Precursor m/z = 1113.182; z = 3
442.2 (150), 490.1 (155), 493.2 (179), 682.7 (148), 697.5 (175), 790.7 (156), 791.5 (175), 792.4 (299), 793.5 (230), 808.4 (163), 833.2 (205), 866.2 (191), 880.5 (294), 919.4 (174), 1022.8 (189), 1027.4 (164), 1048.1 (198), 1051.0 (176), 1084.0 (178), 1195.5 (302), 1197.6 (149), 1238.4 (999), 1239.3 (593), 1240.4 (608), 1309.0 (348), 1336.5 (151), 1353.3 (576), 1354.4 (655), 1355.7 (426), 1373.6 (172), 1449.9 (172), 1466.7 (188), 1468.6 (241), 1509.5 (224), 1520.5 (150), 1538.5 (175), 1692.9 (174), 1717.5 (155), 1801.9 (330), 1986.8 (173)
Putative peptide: ITDFQDYQAIIGHQAVALDPNDTDQM[Oxidation]DMR
How sure: speculative, 30%
Lower-ranked matches: ITDFQDYQAIIGHQAVALDPNDTDQMDM[Oxidation]R (speculative, 25%)
The doubt is over which residue is modified.
Annotation (top candidate): 442.2 b7++, 1027.4 y8, 1051.0 b19++, 1195.5 b10, 1238.4 y10, 1239.3 y10 isotope, 1336.5 y11-NH3, 1353.3 y11, 1466.7 y12, 1520.5 y13-NH3

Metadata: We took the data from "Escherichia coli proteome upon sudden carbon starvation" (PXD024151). Species of origin: Escherichia coli. Sample details: material: cells. Enzymatic digestion was performed using trypsin. Fragment spectra were generated by CID and measured on LTQ Orbitrap Elite. Fragment tolerance: 0.5 m/z.